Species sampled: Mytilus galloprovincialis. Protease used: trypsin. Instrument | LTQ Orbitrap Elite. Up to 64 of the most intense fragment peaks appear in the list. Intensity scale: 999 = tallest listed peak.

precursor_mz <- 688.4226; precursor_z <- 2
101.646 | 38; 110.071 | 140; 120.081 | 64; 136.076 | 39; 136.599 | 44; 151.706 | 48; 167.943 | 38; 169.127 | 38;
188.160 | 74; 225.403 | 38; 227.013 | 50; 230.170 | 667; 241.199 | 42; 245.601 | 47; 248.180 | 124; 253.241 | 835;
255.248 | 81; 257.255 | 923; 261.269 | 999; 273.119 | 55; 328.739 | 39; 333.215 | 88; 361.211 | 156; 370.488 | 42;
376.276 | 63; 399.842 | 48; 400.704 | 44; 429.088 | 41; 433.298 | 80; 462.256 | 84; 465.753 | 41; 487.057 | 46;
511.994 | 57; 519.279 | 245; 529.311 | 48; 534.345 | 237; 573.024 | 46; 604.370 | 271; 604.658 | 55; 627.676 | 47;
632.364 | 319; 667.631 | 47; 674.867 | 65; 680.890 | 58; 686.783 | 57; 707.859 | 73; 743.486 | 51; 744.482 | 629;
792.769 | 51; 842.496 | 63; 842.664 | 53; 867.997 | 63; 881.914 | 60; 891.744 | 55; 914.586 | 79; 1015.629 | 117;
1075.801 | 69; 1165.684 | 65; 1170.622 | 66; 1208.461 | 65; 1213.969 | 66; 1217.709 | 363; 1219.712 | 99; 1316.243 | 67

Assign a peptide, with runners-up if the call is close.
[TMT6plex]-MTGLPITGK[TMT6plex]
Reliability: 99%
Close rivals: none found

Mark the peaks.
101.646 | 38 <?>; 110.071 | 140 <?>; 120.081 | 64 <?>; 136.076 | 39 <?>; 136.599 | 44 <?>; 151.706 | 48 <?>; 167.943 | 38 <?>; 169.127 | 38 <?>;
188.160 | 74 <?>; 225.403 | 38 <?>; 227.013 | 50 <?>; 230.170 | 667 <tag ion>; 241.199 | 42 <?>; 245.601 | 47 <?>; 248.180 | 124 <?>; 253.241 | 835 <?>;
255.248 | 81 <?>; 257.255 | 923 <?>; 261.269 | 999 <?>; 273.119 | 55 <?>; 328.739 | 39 <?>; 333.215 | 88 <a1>; 361.211 | 156 <b1>; 370.488 | 42 <?>;
376.276 | 63 <y1>; 399.842 | 48 <?>; 400.704 | 44 <?>; 429.088 | 41 <?>; 433.298 | 80 <y2>; 462.256 | 84 <b2>; 465.753 | 41 <?>; 487.057 | 46 <?>;
511.994 | 57 <?>; 519.279 | 245 <b3>; 529.311 | 48 <?>; 534.345 | 237 <y3>; 573.024 | 46 <?>; 604.370 | 271 <a4>; 604.658 | 55 <?>; 627.676 | 47 <?>;
632.364 | 319 <b4>; 667.631 | 47 <?>; 674.867 | 65 <?>; 680.890 | 58 <?>; 686.783 | 57 <?>; 707.859 | 73 <?>; 743.486 | 51 <?>; 744.482 | 629 <y5>;
792.769 | 51 <?>; 842.496 | 63 <b6>; 842.664 | 53 <?>; 867.997 | 63 <?>; 881.914 | 60 <?>; 891.744 | 55 <?>; 914.586 | 79 <y7>; 1015.629 | 117 <y8>;
1075.801 | 69 <?>; 1165.684 | 65 <?>; 1170.622 | 66 <?>; 1208.461 | 65 <?>; 1213.969 | 66 <?>; 1217.709 | 363 <?>; 1219.712 | 99 <?>; 1316.243 | 67 <?>

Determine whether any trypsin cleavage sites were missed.
Missed sites: 0.

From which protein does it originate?
Peptidase metallopeptidase domain-containing protein (MGAL_10B057726, A0A8B6D8S4), residues 26 to 34; number of other genes with the same peptide: 1.